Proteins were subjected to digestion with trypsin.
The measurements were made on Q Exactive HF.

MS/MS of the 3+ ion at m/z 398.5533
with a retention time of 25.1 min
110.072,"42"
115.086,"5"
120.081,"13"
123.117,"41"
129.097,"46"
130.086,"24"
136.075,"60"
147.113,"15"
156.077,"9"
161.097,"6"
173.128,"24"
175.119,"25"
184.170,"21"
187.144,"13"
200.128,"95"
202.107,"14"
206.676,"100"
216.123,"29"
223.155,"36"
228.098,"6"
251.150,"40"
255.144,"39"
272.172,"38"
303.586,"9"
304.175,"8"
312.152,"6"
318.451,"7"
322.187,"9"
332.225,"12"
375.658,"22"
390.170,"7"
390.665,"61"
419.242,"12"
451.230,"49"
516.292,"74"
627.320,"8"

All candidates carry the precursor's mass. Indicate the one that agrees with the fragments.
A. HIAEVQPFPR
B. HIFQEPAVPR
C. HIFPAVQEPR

A. b and y ions matched to peaks: 7 for A, 3 for B and 3 for C.

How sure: 99%
Fragment ions: 110.072: immonium H; 120.081: immonium F; 175.119: y1; 223.155: a2; 251.150: b2; 255.144: y2-NH3; 272.172: y2; 304.175: b3-H2O; 322.187: b3; 419.242: y3; 451.230: b4; 516.292: y4; 627.320: y5-NH3